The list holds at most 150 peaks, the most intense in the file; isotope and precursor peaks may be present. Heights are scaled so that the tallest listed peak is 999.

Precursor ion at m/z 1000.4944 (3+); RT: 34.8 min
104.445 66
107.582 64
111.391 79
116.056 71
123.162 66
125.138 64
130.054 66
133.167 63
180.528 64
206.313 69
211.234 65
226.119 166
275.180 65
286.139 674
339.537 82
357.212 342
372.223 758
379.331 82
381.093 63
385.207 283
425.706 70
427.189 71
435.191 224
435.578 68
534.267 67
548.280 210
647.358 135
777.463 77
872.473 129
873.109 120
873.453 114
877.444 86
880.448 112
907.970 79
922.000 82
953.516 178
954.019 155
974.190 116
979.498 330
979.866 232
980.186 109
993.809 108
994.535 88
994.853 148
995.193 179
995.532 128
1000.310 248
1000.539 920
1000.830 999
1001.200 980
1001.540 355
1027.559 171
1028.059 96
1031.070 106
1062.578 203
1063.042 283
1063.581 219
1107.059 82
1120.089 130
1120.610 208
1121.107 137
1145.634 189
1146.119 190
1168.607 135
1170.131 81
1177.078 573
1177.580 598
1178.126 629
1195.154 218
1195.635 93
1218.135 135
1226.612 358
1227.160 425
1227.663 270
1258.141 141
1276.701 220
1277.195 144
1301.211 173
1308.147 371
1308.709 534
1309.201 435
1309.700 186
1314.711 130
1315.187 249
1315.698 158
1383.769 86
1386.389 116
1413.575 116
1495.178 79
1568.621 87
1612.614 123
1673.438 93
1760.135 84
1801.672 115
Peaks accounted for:
- 372.223: y3+
- 1177.078: y22++
- 1226.612: y23++
- 1308.147: y24++
- 286.139: b3+
- 385.207: b4+
- 548.280: b5+
- 357.212: a4+
- 435.191: int. GDVY
- 1177.580: y22++ 13C
Candidate sequences:
#1 LGDVYVNDAFGTAHRAHSSM[Oxidation]VGVNLPQK (0.60)

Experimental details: The material is from Homo sapiens. The digestion used trypsin. Ion dissociation was performed by HCD.